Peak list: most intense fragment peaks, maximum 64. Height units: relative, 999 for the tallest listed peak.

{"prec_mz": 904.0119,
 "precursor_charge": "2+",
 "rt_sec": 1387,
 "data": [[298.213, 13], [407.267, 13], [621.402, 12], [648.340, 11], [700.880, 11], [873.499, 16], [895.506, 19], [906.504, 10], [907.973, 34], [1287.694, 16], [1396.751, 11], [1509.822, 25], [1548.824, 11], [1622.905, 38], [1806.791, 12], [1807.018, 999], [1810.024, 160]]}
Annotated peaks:
407.267,y3
621.402,y5
648.340,y11^2
1396.751,y12
1509.822,y13
1622.905,y14
298.213,b3
1287.694,b12
700.880,b13^2
895.506,precursor-NH3^2
1807.018,precursor
Plausible peptides: {"ALLLTTSNKEDTLFLK": "90%"}
PTMs: none | Formula: C82H139N19O26 | Mass error: -2.6 ppm | Bonds covered: 7 of 15 | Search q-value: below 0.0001 | Organism: Mus musculus | Neutral mass: 1806.009 Da

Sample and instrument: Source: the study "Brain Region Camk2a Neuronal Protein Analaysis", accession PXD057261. The biological source of the sample is Mus musculus. Sample details: extract: BONCAT-labelled protein enrichment (DBCO beads). Proteins were proteolysed with trypsin. MS used: timsTOF Pro.